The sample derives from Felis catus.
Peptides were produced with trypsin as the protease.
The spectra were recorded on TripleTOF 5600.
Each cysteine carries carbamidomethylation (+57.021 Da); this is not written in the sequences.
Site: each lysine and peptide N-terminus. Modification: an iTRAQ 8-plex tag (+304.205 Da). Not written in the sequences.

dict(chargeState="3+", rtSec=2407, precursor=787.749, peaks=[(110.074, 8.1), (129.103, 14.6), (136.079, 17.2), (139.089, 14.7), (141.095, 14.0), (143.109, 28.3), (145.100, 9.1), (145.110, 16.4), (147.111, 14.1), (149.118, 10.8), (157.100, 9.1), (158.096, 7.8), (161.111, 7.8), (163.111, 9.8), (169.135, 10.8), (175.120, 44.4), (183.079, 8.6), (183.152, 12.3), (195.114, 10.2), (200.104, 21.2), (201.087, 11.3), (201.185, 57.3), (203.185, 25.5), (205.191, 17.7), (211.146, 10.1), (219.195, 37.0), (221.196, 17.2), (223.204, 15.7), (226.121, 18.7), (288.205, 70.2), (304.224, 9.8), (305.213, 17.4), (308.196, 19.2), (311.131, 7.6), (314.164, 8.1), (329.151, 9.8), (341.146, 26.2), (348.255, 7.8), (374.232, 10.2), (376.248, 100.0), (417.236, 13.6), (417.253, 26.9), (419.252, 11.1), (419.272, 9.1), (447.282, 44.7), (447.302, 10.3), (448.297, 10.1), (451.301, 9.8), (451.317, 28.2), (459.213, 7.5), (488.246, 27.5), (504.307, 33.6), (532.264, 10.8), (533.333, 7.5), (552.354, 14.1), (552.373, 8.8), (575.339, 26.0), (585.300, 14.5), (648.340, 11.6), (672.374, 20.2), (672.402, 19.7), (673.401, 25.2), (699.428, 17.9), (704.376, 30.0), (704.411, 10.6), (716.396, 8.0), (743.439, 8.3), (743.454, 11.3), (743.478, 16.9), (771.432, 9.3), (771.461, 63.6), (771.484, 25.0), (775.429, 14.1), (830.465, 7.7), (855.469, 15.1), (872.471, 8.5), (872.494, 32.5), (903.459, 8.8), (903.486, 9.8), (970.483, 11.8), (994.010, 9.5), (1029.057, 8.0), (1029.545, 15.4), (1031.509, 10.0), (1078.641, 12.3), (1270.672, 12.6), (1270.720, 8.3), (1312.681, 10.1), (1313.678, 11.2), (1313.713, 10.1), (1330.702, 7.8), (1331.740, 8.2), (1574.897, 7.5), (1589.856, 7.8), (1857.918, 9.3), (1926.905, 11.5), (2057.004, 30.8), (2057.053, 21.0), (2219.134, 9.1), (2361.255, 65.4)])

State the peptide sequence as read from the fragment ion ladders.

The precursor ion (m/z 787.749, charge 3+) has a neutral mass of 2360.225 Da.

y ions, from the C-terminus, starting at water plus a proton (19.018):
y1 175.120: +156.102 = R
y2 288.205: +113.085 = L/I
y3 417.253: +129.048 = E
y4 532.264: +115.011 = D
y ion 872.494: +340.230 = a stretch that the mass alone does not identify
y ion 1330.702: +458.208 = a stretch that the mass alone does not identify
y ion 1857.918: +527.216 = a stretch that the mass alone does not identify
Intact peptide (MH+) less the final y ion: 503.31 = maybe A + Q, after taking off the terminal +304.21; order not shown

b ions read from the N-terminal end; the starting point is a proton (1.007):
b1 376.248: +375.241 = A with the terminal +304.21
b2 504.307: +128.059 = Q
b3 575.339: +71.032 = A
b4 704.376: +129.037 = E
b5 775.429: +71.053 = A
b6 903.486: +128.057 = Q

From b 903.486, y 1330.702 and the neutral mass: 128.05 = Q

From these steps alone: AQAEAQQ<gap 458.208><gap 340.230>DELR. L = Leu or Ile.

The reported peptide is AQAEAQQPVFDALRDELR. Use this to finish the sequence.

458.208 = PVFD (calculated 458.217)
340.230 = ALR (calculated 340.222)
Peptide mass: 2360.239 Da (calculated).

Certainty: near certain, 99%
Matched peaks:
175.120 → y1
288.205 → y2
305.213 → whole tag
348.255 → a1
376.248 → b1
417.253 → y3
504.307 → b2
532.264 → y4
575.339 → b3
704.376 → b4
775.429 → b5
855.469 → y7-NH3
872.494 → y7
903.486 → b6
970.483 → y8-NH3
1312.681 → y11-H2O
1313.678 → y11-NH3
1330.702 → y11
1857.918 → y16
2057.004 → b16-NH3